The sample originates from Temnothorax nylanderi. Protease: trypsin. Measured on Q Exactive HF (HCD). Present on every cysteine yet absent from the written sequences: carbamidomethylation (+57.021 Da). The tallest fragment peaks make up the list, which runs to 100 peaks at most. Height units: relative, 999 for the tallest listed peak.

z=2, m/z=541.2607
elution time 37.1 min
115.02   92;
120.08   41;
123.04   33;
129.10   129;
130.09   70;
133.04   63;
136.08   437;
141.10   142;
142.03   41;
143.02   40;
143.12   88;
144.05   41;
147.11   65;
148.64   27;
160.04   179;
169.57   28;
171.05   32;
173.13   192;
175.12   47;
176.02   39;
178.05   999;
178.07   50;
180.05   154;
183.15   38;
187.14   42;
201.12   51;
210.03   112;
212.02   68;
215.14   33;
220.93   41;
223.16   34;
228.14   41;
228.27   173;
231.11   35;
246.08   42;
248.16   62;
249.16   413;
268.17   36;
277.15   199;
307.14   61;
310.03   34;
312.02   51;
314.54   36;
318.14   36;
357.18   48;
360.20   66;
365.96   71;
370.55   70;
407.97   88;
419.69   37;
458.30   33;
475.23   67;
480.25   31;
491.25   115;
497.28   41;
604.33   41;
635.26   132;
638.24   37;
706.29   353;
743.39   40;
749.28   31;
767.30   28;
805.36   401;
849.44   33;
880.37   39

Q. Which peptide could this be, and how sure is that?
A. YLVACDANR
Posterior probability: 99%

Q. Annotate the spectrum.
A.
| m/z | ion |
|---|---|
| 136.08 | immonium Y |
| 249.16 | a2 |
| 805.36 | y7 |
| 706.29 | y6 |
| 277.15 | b2 |
| 635.26 | y5 |
| 475.23 | y4 |
| 360.20 | y3 |
| 133.04 | immonium C(cam) |
| 175.12 | y1 |
| 318.14 | y5++ |